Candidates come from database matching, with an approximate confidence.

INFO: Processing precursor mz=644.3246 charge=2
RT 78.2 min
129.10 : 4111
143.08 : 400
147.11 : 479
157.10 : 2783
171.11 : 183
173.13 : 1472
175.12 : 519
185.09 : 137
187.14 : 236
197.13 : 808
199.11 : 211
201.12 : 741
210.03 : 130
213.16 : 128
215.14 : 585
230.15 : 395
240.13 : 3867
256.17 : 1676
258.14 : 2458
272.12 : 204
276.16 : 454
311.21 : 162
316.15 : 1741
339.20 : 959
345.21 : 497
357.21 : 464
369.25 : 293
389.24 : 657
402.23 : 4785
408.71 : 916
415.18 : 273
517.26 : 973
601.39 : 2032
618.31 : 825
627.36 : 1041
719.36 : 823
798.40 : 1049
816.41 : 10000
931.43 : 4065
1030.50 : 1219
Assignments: 147.11 [y1] | 345.21 [y3] | 402.23 [y4] | 517.26 [y5] | 618.31 [y6] | 719.36 [y7] | 816.41 [y8] | 408.71 [y8^2+] | 931.43 [y9] | 1030.50 [y10] | 157.10 [b1] | 258.14 [b2] | 357.21 [b3] | 798.40 [y8-H2O] | 240.13 [b2-H2O] | 339.20 [b3-H2O] | 129.10 [a1] | 230.15 [a2] | 171.11 [internal PT-CO] | 173.13 [internal TV-CO] | 199.11 [internal PT] | 201.12 [internal TV] | 316.15 [internal TVD] | 415.18 [internal DPTT]
Assignment: (carb)-ITVDPTTDGPTK (prob. 90%)
Mods: carbamylation on the N-terminus
Elemental formula: C54H90N14O22
Mass error: -0.6 ppm
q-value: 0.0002
Protein: Collagen alpha-1(XII) chain (COL12A1, Q99715)
Stretches of unproven order: P10-T11

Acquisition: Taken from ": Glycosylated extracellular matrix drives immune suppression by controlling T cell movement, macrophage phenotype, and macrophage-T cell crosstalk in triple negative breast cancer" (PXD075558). Sampled organism(s): Homo sapiens. For digestion, trypsin was used. The instrument in this experiment was Q Exactive.